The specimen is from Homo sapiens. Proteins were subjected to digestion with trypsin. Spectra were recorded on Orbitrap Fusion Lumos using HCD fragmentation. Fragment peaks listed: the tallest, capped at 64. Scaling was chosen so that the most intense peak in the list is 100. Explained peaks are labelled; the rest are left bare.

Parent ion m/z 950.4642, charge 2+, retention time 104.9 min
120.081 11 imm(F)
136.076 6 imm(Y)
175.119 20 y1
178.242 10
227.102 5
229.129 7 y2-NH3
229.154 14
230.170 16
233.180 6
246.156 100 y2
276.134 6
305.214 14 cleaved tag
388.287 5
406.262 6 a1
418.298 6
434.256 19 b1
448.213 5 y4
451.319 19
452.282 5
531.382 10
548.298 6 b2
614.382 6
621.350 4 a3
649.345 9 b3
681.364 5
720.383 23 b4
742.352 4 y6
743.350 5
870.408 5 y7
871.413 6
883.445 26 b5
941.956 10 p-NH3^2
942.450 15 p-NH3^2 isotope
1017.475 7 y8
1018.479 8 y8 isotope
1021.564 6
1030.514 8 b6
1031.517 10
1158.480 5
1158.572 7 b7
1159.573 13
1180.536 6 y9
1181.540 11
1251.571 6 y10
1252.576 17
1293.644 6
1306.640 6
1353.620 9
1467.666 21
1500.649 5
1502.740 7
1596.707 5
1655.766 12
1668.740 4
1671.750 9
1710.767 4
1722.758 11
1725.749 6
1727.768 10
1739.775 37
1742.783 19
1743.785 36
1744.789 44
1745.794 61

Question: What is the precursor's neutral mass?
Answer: M = (m/z − 1.00728) × 2 = 1898.914 Da.

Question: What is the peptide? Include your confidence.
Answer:
#1 (tmtpro)-ENTAYFQFFSDAR [firm]

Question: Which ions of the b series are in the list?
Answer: b1, b2, b3, b4, b5, b6 and b7.

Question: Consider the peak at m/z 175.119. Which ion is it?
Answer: The signal at m/z 175.119 is annotated y1: the last residue (R), charge 1+.

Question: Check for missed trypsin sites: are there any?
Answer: There are none.

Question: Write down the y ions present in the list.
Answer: y1, y2, y4, y6, y7, y8, y9 and y10.